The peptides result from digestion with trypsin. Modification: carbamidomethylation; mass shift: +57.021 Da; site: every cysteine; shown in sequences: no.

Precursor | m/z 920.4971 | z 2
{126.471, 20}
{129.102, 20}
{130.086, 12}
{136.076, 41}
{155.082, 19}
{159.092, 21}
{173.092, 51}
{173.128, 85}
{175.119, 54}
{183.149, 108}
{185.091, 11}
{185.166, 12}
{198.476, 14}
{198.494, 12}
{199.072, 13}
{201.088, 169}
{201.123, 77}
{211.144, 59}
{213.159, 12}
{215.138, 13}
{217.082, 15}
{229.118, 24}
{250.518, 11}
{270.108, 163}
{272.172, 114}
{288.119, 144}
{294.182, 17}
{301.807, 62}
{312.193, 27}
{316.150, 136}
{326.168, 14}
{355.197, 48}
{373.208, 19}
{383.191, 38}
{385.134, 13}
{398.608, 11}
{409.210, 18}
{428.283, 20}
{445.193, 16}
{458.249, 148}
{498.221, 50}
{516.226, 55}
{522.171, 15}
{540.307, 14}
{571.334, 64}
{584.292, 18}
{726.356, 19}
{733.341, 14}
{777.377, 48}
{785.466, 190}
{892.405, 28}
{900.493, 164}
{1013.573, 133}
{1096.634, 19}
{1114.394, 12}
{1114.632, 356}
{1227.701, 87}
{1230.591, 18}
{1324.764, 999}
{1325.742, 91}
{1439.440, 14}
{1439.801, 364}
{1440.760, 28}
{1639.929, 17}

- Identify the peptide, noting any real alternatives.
  - AESIDPITLDTIIWPR (prob. 0.99)

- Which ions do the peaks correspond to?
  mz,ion
159.092,imm(W)
173.092,a2+
173.128,internal-SI-CO
175.119,y1+
183.149,internal-PI-CO
199.072,internal-ES-H2O
201.088,b2+
201.123,internal-SI
211.144,internal-PI
215.138,internal-IT
217.082,internal-ES
229.118,internal-ID
270.108,b3-H2O+
272.172,y2+
288.119,b3+
294.182,internal-PIT-H2O
312.193,internal-PIT
316.150,internal-SID
326.168,internal-IDP
383.191,b4-H2O+
445.193,internal-ESID
458.249,y3+
498.221,b5-H2O+
516.226,b5+
571.334,y4+
726.356,b7+
785.466,y6+
900.493,y7+
1013.573,y8+
1096.634,y9-H2O+
1114.632,y9+
1227.701,y10+
1324.764,y11+
1439.801,y12+
1639.929,y14+

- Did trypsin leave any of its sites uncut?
  None present.

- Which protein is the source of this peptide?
  Beta-hexosaminidase (SMACR_04610, A0A8S9A4X4), residues 506 to 521.

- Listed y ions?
  y1, y2, y3, y4, y6, y7, y8, y9, y10, y11, y12 and y14.